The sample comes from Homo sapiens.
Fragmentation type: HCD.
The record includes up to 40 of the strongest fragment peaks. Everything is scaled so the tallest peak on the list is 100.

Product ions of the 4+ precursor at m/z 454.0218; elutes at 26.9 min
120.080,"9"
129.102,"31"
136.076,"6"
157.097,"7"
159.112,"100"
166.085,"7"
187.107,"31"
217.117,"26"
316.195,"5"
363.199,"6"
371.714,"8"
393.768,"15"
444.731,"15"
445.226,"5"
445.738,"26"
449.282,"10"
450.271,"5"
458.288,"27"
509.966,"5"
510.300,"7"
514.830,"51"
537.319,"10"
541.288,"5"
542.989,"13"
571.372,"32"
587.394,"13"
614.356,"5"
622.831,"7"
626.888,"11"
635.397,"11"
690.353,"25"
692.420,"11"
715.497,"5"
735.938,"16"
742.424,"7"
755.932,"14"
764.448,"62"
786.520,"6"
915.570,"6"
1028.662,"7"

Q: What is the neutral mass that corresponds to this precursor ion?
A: Neutral mass: 1812.058 Da; formula: (m/z − 1.00728) × 4.

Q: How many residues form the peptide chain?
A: 17 residues.

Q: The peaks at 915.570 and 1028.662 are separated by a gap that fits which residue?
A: Gap of 113.092 observed, consistent with residue mass 113.084 for leucine or isoleucine (L/I).

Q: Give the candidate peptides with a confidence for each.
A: SVVGSNQLIEAKGKKVR [0.99]

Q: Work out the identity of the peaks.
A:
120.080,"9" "n/a"
129.102,"31" "int VG-CO"
136.076,"6" "n/a"
157.097,"7" "int VG"
159.112,"100" "a2"
166.085,"7" "n/a"
187.107,"31" "b2"
217.117,"26" "n/a"
316.195,"5" "n/a"
363.199,"6" "n/a"
371.714,"8" "n/a"
393.768,"15" "y7(2+)"
444.731,"15" "n/a"
445.226,"5" "n/a"
445.738,"26" "n/a"
449.282,"10" "y8-H2O(2+)"
450.271,"5" "n/a"
458.288,"27" "y8(2+)"
509.966,"5" "y14(3+)"
510.300,"7" "y14(3+) iso1"
514.830,"51" "y9(2+)"
537.319,"10" "n/a"
541.288,"5" "n/a"
542.989,"13" "y15(3+)"
571.372,"32" "y10(2+)"
587.394,"13" "y5"
614.356,"5" "n/a"
622.831,"7" "n/a"
626.888,"11" "y11-NH3(2+)"
635.397,"11" "y11(2+)"
690.353,"25" "n/a"
692.420,"11" "y12(2+)"
715.497,"5" "y6"
735.938,"16" "y13(2+)"
742.424,"7" "n/a"
755.932,"14" "y14-NH3(2+)"
764.448,"62" "y14(2+)"
786.520,"6" "y7"
915.570,"6" "y8"
1028.662,"7" "y9"

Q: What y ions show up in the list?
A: y5, y6, y7, y8, y9, y10, y11, y12, y13, y14 and y15.